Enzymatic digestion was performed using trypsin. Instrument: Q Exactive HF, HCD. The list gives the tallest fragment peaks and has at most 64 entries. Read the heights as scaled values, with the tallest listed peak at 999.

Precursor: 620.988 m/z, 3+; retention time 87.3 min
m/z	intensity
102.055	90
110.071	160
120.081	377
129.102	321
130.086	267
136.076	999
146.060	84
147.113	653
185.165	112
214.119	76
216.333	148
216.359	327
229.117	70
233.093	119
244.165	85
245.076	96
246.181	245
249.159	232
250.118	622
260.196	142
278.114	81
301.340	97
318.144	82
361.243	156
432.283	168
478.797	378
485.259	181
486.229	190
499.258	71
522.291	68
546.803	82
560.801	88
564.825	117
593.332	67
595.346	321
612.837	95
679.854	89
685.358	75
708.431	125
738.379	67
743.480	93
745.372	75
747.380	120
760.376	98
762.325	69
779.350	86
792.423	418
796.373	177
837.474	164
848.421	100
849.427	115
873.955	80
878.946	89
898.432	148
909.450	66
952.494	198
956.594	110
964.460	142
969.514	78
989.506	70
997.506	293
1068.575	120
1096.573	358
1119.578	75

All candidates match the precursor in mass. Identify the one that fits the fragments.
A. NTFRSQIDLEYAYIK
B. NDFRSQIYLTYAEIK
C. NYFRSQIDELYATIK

Answer: C (NYFRSQIDELYATIK). Count of matched b and y ions: 3 for A, 4 for B and 13 for C.

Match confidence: 99%
Peak labels: 147.113 is y1 | 260.196 is y2 | 361.243 is y3 | 432.283 is y4 | 595.346 is y5 | 708.431 is y6 | 837.474 is y7 | 952.494 is y8 | 792.423 is y13++ | 873.955 is y14++ | 278.114 is b2 | 796.373 is b6 | 909.450 is b7 | 129.102 is y1-H2O | 130.086 is y1-NH3 | 779.350 is b6-NH3 | 250.118 is a2 | 229.117 is internal ID | 245.076 is internal DE | 102.055 is immonium E | 120.081 is immonium F | 136.076 is immonium Y